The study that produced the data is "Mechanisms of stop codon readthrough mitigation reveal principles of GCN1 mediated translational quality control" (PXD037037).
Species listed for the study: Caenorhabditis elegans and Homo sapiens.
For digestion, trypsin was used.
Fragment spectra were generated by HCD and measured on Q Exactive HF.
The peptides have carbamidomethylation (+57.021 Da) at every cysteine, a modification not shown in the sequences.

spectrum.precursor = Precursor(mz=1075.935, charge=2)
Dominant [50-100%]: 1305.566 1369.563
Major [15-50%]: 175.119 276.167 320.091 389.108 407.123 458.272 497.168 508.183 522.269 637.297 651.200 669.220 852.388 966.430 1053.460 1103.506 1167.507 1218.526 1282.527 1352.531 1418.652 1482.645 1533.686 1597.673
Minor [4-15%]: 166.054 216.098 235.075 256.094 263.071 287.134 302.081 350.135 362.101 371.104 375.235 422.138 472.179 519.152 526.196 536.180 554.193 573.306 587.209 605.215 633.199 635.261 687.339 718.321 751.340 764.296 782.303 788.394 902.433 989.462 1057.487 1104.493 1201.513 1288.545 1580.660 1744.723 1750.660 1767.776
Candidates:
#1 GDM(ox)SFDISDNSNTNDM(ox)VTR - 99%
Calculated mass: 2149.8528 Da; Matched intensity: 83%; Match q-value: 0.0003; Taxon: Caenorhabditis elegans; Measured neutral mass: 2149.855 Da
Peak identities: 175.12 [y1], 216.10 [NT internal], 235.08 [M(ox)S internal], 256.09 [b3-CH4SO], 263.07 [DM(ox) internal], 276.17 [y2], 302.08 [b3-H2O], 320.09 [b3], 350.14 [SFD internal], 375.24 [y3], 389.11 [b4-H2O], 407.12 [b4], 458.27 [y4-CH4SO], 497.17 [DM(ox)SF internal], 522.27 [y4], 526.20 [a5], 536.18 [b5-H2O], 554.19 [b5], 605.22 [b6-CH4SO], 637.30 [y5], 669.22 [b6], 687.34 [y6-CH4SO], 751.34 [y6], 764.30 [b7-H2O], 782.30 [b7], 788.39 [y7-CH4SO], 852.39 [y7], 902.43 [y8-CH4SO], 966.43 [y8], 989.46 [y9-CH4SO], 1053.46 [y9], 1103.51 [y10-CH4SO], 1167.51 [y10], 1218.53 [y11-CH4SO], 1282.53 [y11], 1305.57 [y12-CH4SO], 1352.53 [y12-NH3], 1369.56 [y12], 1418.65 [y13-CH4SO], 1482.65 [y13], 1533.69 [y14-CH4SO], 1580.66 [y14-NH3], 1597.67 [y14], 1767.78 [y16-CH4SO]